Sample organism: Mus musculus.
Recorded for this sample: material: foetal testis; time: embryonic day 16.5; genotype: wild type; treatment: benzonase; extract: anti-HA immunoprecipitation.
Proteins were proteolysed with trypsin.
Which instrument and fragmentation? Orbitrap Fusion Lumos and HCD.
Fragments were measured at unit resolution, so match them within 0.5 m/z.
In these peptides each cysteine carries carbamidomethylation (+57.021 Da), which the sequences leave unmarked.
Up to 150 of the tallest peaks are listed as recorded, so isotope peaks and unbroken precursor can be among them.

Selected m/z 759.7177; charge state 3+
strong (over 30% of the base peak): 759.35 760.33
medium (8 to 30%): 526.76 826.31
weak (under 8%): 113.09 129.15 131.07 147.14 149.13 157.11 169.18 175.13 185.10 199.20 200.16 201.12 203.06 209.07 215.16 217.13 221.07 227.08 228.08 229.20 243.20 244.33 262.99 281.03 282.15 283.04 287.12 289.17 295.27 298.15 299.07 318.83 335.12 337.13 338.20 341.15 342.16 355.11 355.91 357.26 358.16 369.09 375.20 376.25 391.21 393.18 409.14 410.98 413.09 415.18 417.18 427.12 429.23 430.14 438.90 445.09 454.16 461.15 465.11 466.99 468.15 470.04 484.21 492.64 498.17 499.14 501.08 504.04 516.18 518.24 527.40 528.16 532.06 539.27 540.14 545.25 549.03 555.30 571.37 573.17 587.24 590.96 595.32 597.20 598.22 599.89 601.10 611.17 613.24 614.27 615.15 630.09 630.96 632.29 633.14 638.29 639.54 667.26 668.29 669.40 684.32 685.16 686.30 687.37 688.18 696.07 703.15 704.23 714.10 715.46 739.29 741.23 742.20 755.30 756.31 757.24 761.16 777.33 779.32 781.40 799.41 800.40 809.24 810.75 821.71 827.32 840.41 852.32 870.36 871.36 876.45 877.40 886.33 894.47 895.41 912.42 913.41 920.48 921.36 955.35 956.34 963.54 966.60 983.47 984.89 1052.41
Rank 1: EDAEKLLIALEPEAASVYCR, 99%
Monoisotopic mass: 2276.1358 Da | Explained intensity: 20% | Cleavages seen: 14 of 19 | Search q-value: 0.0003 | Neutral mass: 2276.131 Da | Order not fixed by the main ion series: E1-E4, L10-E11
Labelled peaks: [(526.76, "y9 2+"), (826.31, "y7"), (684.32, "y5"), (755.30, "y6"), (912.42, "b8"), (227.08, "b2-H2O"), (894.47, "b8-H2O"), (827.32, "y7 13C"), (781.40, "b7-H2O"), (955.35, "y8"), (983.47, "b9"), (1052.41, "y9"), (799.41, "b7"), (498.17, "y3"), (668.29, "b6-H2O"), (597.20, "y4"), (613.24, "b11 2+"), (756.31, "y6 13C"), (175.13, "y1"), (445.09, "b4"), (895.41, "b8-H2O 13C"), (335.12, "y2"), (573.17, "b5"), (913.41, "b8 13C"), (598.22, "y4 13C"), (427.12, "b4-H2O"), (800.40, "b7 13C"), (956.34, "y8 13C")]